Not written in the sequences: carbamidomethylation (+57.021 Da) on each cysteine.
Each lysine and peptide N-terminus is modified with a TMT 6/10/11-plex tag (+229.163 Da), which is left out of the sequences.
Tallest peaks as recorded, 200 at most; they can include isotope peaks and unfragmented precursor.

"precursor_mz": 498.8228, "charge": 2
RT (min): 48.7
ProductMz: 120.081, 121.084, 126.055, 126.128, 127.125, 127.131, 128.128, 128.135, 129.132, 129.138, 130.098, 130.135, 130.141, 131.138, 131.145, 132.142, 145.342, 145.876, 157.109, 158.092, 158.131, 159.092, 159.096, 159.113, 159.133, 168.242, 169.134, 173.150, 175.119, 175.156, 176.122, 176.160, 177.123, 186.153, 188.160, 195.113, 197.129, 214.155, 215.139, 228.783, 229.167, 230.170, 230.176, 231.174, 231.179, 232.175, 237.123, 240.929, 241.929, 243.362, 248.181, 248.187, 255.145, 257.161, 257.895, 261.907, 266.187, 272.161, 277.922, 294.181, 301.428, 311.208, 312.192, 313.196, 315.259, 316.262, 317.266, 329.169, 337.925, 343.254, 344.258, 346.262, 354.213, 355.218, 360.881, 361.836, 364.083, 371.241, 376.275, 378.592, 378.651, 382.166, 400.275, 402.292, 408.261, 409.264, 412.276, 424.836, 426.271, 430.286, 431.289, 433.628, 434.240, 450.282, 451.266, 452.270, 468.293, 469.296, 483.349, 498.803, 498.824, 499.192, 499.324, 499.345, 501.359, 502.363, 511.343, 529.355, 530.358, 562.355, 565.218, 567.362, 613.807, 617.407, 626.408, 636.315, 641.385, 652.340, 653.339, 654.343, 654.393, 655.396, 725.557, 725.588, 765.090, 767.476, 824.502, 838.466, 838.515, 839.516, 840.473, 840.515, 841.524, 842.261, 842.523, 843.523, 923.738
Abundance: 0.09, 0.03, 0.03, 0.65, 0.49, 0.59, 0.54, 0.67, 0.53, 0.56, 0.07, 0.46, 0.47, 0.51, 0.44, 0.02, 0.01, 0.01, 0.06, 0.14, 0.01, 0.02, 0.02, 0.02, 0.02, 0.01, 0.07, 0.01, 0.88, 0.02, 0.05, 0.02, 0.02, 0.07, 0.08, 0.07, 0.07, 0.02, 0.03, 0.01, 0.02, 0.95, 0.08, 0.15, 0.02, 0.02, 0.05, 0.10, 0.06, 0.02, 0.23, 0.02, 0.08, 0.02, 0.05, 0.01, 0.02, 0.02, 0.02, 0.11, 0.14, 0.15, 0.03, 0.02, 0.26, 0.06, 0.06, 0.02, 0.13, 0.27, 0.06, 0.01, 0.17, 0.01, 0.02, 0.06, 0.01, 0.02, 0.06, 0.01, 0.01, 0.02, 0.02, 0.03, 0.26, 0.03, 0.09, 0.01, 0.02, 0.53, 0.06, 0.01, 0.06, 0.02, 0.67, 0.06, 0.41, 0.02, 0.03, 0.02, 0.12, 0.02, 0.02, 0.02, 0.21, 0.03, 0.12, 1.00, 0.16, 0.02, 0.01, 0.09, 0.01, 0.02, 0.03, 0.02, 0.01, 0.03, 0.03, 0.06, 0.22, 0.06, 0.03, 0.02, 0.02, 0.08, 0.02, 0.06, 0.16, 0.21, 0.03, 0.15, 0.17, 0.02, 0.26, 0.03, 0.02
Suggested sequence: ISVPPVR - good, 95%
Share of listed intensity explained: 76%
Cleavages seen: 5 of 6
Protein's organism: Mus musculus
Residues the ladder does not order: P5-V6
Marked peaks: 126.128 reporter, 127.125 reporter, 127.131 reporter, 128.128 reporter, 128.135 reporter, 129.132 reporter, 129.138 reporter, 130.135 reporter, 130.141 reporter, 131.138 reporter, 131.145 reporter, 132.142 reporter iso1, 157.109 y1-H2O, 158.092 y1-NH3, 159.096 y1-NH3 iso1, 169.134 internal-VP-CO, 175.119 y1, 176.122 y1 iso1, 195.113 internal-PP, 197.129 internal-VP, 230.170 cleaved tag, 231.174 cleaved tag iso1, 232.175 cleaved tag iso2, 257.161 y2-NH3, 294.181 internal-VPP, 315.259 a1, 316.262 a1 iso1, 343.254 b1, 344.258 b1 iso1, 354.213 y3-NH3, 355.218 y3-NH3 iso1, 371.241 y3, 402.292 a2, 412.276 b2-H2O, 430.286 b2, 431.289 b2 iso1, 450.282 y4-H2O, 451.266 y4-NH3, 452.270 y4-NH3 iso1, 468.293 y4, 469.296 y4 iso1, 498.824 precursor^2, 499.324 precursor^2 iso1, 501.359 a3, 502.363 a3 iso1, 511.343 b3-H2O, 529.355 b3, 530.358 b3 iso1, 567.362 y5, 626.408 b4, 654.393 y6, 655.396 y6 iso1

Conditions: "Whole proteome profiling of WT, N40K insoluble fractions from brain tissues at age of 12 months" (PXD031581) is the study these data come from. Sample source (organism): Mus musculus. Recorded for this sample: run type: fraction series; material: hippocampus; time: 12 months of age; extract: RIPA-insoluble fraction (8 M urea, 2% SDS); tmt mix: wild type and N40K transgenic; fraction: 15. enzyme=trypsin. MS/MS on Q Exactive HF, fragmentation by HCD.